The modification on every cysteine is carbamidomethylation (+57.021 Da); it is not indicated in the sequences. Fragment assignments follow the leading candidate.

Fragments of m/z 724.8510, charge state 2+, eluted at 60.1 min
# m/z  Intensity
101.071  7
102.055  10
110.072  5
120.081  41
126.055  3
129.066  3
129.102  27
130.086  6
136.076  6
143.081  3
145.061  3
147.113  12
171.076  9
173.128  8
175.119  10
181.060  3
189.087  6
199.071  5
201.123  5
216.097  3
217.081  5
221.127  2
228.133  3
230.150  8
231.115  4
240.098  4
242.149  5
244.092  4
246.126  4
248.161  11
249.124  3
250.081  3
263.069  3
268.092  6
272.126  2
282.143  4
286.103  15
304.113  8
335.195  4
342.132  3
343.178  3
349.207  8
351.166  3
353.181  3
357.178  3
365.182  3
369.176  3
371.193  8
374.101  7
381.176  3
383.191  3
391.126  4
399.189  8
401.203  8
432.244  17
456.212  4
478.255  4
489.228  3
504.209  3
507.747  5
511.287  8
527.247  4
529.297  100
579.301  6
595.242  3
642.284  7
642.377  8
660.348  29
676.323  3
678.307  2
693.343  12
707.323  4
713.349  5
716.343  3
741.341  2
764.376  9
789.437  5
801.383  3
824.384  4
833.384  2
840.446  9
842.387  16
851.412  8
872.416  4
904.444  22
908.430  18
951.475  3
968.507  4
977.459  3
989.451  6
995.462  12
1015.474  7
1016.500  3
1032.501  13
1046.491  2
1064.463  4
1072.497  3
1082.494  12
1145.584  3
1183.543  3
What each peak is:
529.297	y5
129.102	y1-H2O
904.444	y8
432.244	y4
286.103	b3-H2O
1032.501	y9
147.113	y1
248.161	y2
102.055	a1
840.446	y8-CH4SO
642.377	y6
304.113	b3
230.150	y2-H2O
511.287	y5-H2O
399.189	b4-H2O
1015.474	y9-NH3
101.071	imm(Q)
189.087	a2
130.086	y1-NH3
199.071	b2-H2O
507.747	y9-H2O++
217.081	b2
968.507	y9-CH4SO
391.126	internal QDM(ox)
335.195	y3
527.247	b5-H2O
282.143	internal PPS
1145.584	y10
716.343	parent-NH3++
357.178	internal LQD
383.191	internal PPST
504.209	internal LQDM(ox)
Best match: ESSLQDM(ox)LPPSTK
How sure: 0.99
Lower-ranked matches: none
Theoretical neutral mass: 1447.6865 Da | Bond coverage: 10 of 12 | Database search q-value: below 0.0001 | Neutral mass: 1447.687 Da | Residues the ladder does not order: E1-S2, D6-M7

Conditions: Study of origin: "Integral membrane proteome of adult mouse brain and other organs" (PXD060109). Sampled organism(s): Mus musculus. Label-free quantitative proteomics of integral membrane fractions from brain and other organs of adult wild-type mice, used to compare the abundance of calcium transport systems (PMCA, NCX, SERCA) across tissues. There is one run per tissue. Digestion: trypsin.